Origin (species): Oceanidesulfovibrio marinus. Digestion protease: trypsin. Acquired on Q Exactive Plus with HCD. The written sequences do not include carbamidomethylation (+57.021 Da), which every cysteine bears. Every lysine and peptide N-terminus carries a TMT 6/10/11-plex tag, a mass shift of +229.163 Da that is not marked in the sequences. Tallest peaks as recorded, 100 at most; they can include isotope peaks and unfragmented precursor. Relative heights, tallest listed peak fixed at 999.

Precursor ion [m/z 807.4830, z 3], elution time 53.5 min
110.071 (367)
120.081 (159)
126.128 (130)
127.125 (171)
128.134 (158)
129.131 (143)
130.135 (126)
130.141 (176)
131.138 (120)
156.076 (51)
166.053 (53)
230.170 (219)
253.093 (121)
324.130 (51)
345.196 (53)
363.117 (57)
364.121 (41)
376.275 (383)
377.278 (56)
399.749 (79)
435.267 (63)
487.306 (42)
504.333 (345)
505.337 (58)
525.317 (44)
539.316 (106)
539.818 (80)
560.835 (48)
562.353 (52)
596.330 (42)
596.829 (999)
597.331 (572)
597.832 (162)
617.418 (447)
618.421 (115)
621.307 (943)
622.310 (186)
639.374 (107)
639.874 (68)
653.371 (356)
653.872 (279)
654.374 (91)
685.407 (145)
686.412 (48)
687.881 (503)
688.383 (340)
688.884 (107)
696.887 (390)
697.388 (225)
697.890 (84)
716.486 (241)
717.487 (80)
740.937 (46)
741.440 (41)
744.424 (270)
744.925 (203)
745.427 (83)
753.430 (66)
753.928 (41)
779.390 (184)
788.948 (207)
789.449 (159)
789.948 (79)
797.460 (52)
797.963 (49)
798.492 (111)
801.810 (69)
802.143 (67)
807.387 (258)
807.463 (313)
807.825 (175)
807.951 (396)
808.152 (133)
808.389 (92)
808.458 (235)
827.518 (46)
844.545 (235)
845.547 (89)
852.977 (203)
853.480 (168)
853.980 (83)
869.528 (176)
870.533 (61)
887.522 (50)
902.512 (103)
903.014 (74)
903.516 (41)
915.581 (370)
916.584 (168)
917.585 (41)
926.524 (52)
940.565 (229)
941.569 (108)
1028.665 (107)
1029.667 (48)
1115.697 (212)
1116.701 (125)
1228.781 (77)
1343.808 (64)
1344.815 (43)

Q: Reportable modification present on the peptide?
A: Modifications to report: none.

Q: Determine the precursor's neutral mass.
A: Using (m/z − 1.00728) × 3, the mass is 2419.427 Da.

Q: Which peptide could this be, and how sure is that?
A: DIAGVLAAHDISIAQVIQK
Assignment confidence: 99%

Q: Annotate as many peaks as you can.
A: {"596.829": "b10^2", "597.331": "b10^2 13C", "687.881": "b12-H2O^2", "617.418": "y3", "696.887": "b12^2", "376.275": "y1", "915.581": "y6", "110.071": "imm H", "653.371": "b11^2", "504.333": "y2", "688.383": "b12-H2O^2 13C", "653.872": "b11^2 13C", "744.424": "b13-H2O^2", "716.486": "y4", "844.545": "y5", "940.565": "b8", "697.388": "b12^2 13C", "230.170": "cleaved tag", "1115.697": "y8", "788.948": "b14^2", "852.977": "b15^2", "744.925": "b13-H2O^2 13C", "130.141": "tag reporter", "869.528": "b7", "127.125": "tag reporter", "916.584": "y6 13C", "853.480": "b15^2 13C", "597.832": "b10^2 13C2", "789.449": "b14^2 13C", "128.134": "tag reporter", "685.407": "b5", "129.131": "tag reporter", "126.128": "tag reporter", "130.135": "tag reporter", "1116.701": "y8 13C", "253.093": "internal-HD", "131.138": "tag reporter", "618.421": "y3 13C", "798.492": "b6", "941.569": "b8 13C", "688.884": "b12-H2O^2 13C2", "1028.665": "y7", "539.316": "b9^2", "902.512": "b16^2", "654.374": "b11^2 13C2", "845.547": "y5 13C", "697.890": "b12^2 13C2", "745.427": "b13-H2O^2 13C2", "853.980": "b15^2 13C2", "539.818": "b9^2 13C", "717.487": "y4 13C", "789.948": "b14^2 13C2", "1228.781": "y9", "903.014": "b16^2 13C", "801.810": "precursor-NH3^3", "802.143": "precursor-NH3^3 13C", "753.430": "b13^2", "1343.808": "y10", "870.533": "b7 13C", "505.337": "y2 13C", "377.278": "y1 13C", "345.196": "b1", "324.130": "internal-AHD", "686.412": "b5 13C", "1029.667": "y7 13C", "740.937": "y11^2", "827.518": "y5-NH3", "1344.815": "y10 13C", "487.306": "y2-NH3", "917.585": "y6 13C2", "753.928": "b13^2 13C", "741.440": "y11^2 13C", "903.516": "b16^2 13C2"}

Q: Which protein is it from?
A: Homoserine dehydrogenase (E8L03_09420, A0ABX6NFR6), residues 397 to 415 (shared; other genes: 1).